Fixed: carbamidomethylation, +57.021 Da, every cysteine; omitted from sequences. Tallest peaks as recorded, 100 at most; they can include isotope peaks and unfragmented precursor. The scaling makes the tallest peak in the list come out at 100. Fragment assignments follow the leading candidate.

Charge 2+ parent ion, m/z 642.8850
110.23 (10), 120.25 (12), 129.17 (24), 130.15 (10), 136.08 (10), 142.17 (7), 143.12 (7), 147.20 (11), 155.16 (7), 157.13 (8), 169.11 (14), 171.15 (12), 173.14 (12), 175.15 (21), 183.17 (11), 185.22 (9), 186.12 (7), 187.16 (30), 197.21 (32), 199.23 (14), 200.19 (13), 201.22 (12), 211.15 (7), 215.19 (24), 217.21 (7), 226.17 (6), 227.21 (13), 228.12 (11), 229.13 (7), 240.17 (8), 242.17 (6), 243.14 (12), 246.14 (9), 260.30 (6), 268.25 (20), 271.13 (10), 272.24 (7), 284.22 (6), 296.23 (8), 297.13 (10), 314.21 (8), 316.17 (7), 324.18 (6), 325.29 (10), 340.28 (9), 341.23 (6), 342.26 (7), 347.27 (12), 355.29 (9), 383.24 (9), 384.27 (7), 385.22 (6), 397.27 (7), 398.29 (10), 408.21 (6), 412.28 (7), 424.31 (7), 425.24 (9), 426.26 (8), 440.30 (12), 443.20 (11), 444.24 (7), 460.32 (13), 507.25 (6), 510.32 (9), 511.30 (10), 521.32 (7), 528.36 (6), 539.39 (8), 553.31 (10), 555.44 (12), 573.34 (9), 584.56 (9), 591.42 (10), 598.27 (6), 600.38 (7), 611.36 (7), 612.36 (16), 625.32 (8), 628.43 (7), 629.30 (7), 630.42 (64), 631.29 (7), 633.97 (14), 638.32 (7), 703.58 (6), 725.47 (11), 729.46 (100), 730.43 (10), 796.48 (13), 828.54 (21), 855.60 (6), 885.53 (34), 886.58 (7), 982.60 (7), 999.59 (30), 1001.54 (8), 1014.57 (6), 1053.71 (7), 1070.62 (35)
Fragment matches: 157.13 y1-H2O, 175.15 y1, 187.16 a2, 197.21 b2-H2O, 215.19 b2, 268.25 b3-H2O, 347.27 y3, 383.24 b4-NH3, 440.30 b5-NH3, 443.20 y9²⁺ or y4-NH3, 460.32 y4, 528.36 a6, 539.39 b6-NH3, 573.34 y5, 612.36 y6-H2O, 630.42 y6, 631.29 y6 13C, 633.97 precursor-H2O²⁺, 638.32 b7-NH3, 729.46 y7, 730.43 y7 13C, 828.54 y8, 885.53 y9, 886.58 y9 13C, 982.60 y10-NH3, 999.59 y10, 1053.71 y11-NH3, 1070.62 y11
Likeliest peptide: LTANGVVGLLATR, almost certain
Molecular formula: C56H101N17O17
Error: -0.5 ppm
Residues whose order the peaks leave open: L1-T2, A11-T12

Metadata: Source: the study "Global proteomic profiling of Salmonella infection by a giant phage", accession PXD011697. The sample originates from Salmonella phage SPN3US. Sample details: material: cells; medium: M9CA medium with glucose. Protein cleavage by trypsin. The instrument in this experiment was Orbitrap Fusion Lumos. Fragments were measured at unit resolution, so match them within 0.5 m/z.